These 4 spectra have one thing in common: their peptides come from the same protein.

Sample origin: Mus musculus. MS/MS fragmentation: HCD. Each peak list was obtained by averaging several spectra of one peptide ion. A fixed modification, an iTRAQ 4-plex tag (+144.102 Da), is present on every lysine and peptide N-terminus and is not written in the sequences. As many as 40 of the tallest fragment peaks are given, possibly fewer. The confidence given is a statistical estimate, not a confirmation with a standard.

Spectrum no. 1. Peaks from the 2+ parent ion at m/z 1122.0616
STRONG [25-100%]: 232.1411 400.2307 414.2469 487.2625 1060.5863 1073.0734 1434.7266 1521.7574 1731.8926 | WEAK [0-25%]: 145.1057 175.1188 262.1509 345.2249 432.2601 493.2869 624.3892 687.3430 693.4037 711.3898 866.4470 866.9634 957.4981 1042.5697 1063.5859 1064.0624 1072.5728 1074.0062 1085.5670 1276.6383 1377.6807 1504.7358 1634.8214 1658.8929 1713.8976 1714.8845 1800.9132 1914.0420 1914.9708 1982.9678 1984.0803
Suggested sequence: SLS[Phospho]PLSGTTDTKAESPAGR
Confidence in the match: high
Peak annotations: whole tag at 145.1057, y1 at 175.1188, b1 at 232.1411, b2 at 345.2249, y4 at 400.2307, b3-H3PO4 at 414.2469, y5 at 487.2625, b5-H3PO4 at 624.3892, y7 at 687.3430, b17-H3PO4++ at 957.4981, y9-H2O at 1042.5697, y9 at 1060.5863, prec-H3PO4++ at 1073.0734, b10-H3PO4 at 1085.5670, y13 at 1434.7266, y14-NH3 at 1504.7358, y14 at 1521.7574, y15 at 1634.8214, b14-H3PO4 at 1658.8929, y16-H2O at 1713.8976, y16-NH3 at 1714.8845, y16 at 1731.8926, y17-H3PO4 at 1800.9132

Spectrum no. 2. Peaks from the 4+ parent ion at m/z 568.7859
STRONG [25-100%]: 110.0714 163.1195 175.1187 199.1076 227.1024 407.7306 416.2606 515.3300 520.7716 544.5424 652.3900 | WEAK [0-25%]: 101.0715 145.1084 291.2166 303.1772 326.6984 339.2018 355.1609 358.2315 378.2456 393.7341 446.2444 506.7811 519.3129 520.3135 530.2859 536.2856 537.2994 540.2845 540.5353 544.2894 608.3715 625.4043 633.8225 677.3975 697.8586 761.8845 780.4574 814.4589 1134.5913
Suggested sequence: GRHLS[Phospho]HPEPEQQHVIQR
Confidence in the match: high
Peak annotations: immonium Q at 101.0715, immonium H at 110.0714, whole tag at 145.1084, y1 at 175.1187, int(PE-CO) at 199.1076, int(PE) at 227.1024, y2 at 303.1772, y5++ at 326.6984, b5-H3PO4++ at 339.2018, int(PEQ) at 355.1609, b2 at 358.2315, b6-H3PO4++ at 407.7306, y3 at 416.2606, y7-NH3++ at 446.2444, y4 at 515.3300, prec-H3PO4++++ at 544.2894, prec-H3PO4++++ M+1 at 544.5424, b4 at 608.3715, b10-H3PO4++ at 633.8225, y5 at 652.3900, b5-H3PO4 at 677.3975, b11-H3PO4++ at 697.8586, b12-H3PO4++ at 761.8845, b6-H3PO4 at 814.4589, y9 at 1134.5913

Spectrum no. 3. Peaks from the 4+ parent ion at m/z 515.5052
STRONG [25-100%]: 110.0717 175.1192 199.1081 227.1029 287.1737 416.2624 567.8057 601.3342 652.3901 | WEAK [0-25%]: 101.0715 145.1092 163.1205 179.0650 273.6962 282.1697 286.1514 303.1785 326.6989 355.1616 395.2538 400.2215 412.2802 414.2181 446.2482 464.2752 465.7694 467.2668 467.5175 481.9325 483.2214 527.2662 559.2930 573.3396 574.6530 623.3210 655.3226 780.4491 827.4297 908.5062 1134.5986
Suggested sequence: HLS[Phospho]HPEPEQQHVIQR
Confidence in the match: high
Peak annotations: immonium Q at 101.0715, immonium H at 110.0717, whole tag at 145.1092, y1 at 175.1192, int(PE-CO) at 199.1081, int(PE) at 227.1029, b1 at 282.1697, y2-NH3 at 286.1514, y2 at 303.1785, y5++ at 326.6989, int(PEQ) at 355.1616, b2 at 395.2538, b6-H3PO4++ at 414.2181, y3 at 416.2624, y7-NH3++ at 446.2482, b3-H3PO4 at 464.2752, int(PEQQ) at 483.2214, b8-H3PO4++ at 527.2662, y9-NH3++ at 559.2930, y9++ at 567.8057, b4-H3PO4 at 601.3342, y10-H2O++ at 623.3210, y5 at 652.3901, b10-H3PO4++ at 655.3226, y6 at 780.4491, b6-H3PO4 at 827.4297, y7 at 908.5062, y9 at 1134.5986

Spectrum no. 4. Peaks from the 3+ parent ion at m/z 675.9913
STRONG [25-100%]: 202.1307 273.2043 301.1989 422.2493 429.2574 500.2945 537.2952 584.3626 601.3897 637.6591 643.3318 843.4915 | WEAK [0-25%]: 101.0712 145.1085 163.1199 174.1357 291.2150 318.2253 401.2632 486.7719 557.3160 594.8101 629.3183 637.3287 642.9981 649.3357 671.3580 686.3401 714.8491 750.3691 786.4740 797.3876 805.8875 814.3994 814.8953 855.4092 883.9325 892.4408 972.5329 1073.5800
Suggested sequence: GVQAGNS[Phospho]DTEGGQPGRK
Confidence in the match: high
Peak annotations: immonium Q at 101.0712, whole tag at 145.1085, a1 at 174.1357, b1 at 202.1307, a2 at 273.2043, y1 at 291.2150, b2 at 301.1989, a3 at 401.2632, y7++ at 422.2493, b3 at 429.2574, y8++ at 486.7719, b4 at 500.2945, y9++ at 537.2952, b5 at 557.3160, y4-NH3 at 584.3626, y10++ at 594.8101, y4 at 601.3897, y11-H3PO4++ at 629.3183, prec-H3PO4+++ at 643.3318, b6 at 671.3580, y12-H3PO4++ at 686.3401, y13-H3PO4++ at 714.8491, y14-H3PO4++ at 750.3691, y6 at 786.4740, y15-H3PO4++ at 814.3994, y15-H3PO4++ M+1 at 814.8953, y7 at 843.4915, b8-H3PO4 at 855.4092, y8 at 972.5329, y9 at 1073.5800

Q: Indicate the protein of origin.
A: Apoptotic chromatin condensation inducer in the nucleus (Acin1, Q9JIX8).

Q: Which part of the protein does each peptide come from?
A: SLSPLSGTTDTKAESPAGR (477-495), GRHLSHPEPEQQHVIQR (706-722), HLSHPEPEQQHVIQR (708-722), GVQAGNSDTEGGQPGRK (832-848).

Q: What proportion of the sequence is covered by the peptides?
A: Together they cover 53 out of 1338 residues (4%).